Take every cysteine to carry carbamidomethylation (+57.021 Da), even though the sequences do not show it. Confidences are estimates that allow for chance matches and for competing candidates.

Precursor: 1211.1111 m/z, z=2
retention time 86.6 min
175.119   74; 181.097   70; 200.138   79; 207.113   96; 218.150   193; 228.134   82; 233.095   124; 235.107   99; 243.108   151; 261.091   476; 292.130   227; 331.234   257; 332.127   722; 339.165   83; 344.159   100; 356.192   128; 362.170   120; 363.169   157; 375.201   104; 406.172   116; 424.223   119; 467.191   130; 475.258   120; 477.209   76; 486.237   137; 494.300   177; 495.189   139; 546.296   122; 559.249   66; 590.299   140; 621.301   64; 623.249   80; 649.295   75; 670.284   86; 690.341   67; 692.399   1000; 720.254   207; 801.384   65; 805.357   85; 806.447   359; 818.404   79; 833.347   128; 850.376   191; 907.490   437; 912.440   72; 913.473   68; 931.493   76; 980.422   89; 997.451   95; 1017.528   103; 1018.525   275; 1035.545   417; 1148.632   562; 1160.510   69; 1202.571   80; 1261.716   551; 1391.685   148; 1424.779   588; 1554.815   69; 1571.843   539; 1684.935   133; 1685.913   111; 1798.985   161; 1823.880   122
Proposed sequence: MEAYQNLFYLLQTNPTYLAK, probability 99%
PTMs: none
Elemental formula: C113H169N25O32S
Calculated mass: 2420.2086 Da
Precursor error: -0.4 ppm
Share of listed intensity explained: 82%
Cleavages seen: 16 of 19
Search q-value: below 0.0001
Source protein: Ras GTPase-activating-like protein IQGAP1 (DPMN_106592, A0A9D4K591)
Organism: Dreissena polymorpha
Precursor neutral mass: 2420.208 Da
Peak identities:
175.119   74 unknown; 181.097   70 unknown; 200.138   79 y_2-H2O; 207.113   96 AY-CO internal; 218.150   193 y_2; 228.134   82 NL internal; 233.095   124 a_2; 235.107   99 AY internal; 243.108   151 QN internal; 261.091   476 b_2; 292.130   227 YQ internal; 331.234   257 y_3; 332.127   722 b_3; 339.165   83 unknown; 344.159   100 QTN internal; 356.192   128 QNL internal; 362.170   120 PTY internal; 363.169   157 AYQ internal; 375.201   104 NLF internal; 406.172   116 YQN internal; 424.223   119 LFY internal; 467.191   130 unknown; 475.258   120 PTYL internal; 477.209   76 AYQN internal; 486.237   137 unknown; 494.300   177 y_4; 495.189   139 b_4; 546.296   122 PTYLA internal; 559.249   66 unknown; 590.299   140 unknown; 621.301   64 unknown; 623.249   80 b_5; 649.295   75 unknown; 670.284   86 unknown; 690.341   67 unknown; 692.399   1000 y_6; 720.254   207 unknown; 801.384   65 unknown; 805.357   85 unknown; 806.447   359 y_7; 818.404   79 unknown; 833.347   128 b_7-NH3; 850.376   191 b_7; 907.490   437 y_8; 912.440   72 unknown; 913.473   68 unknown; 931.493   76 unknown; 980.422   89 b_8-NH3; 997.451   95 b_8; 1017.528   103 y_9-H2O; 1018.525   275 y_9-NH3; 1035.545   417 y_9; 1148.632   562 y_10; 1160.510   69 b_9; 1202.571   80 unknown; 1261.716   551 y_11; 1391.685   148 unknown; 1424.779   588 y_12; 1554.815   69 y_13-NH3; 1571.843   539 y_13; 1684.935   133 y_14; 1685.913   111 unknown; 1798.985   161 y_15; 1823.880   122 unknown

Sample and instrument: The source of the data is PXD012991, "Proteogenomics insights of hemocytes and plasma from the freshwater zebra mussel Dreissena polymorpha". Sample organism: Dreissena polymorpha. Enzyme: trypsin. These spectra were measured on Q Exactive.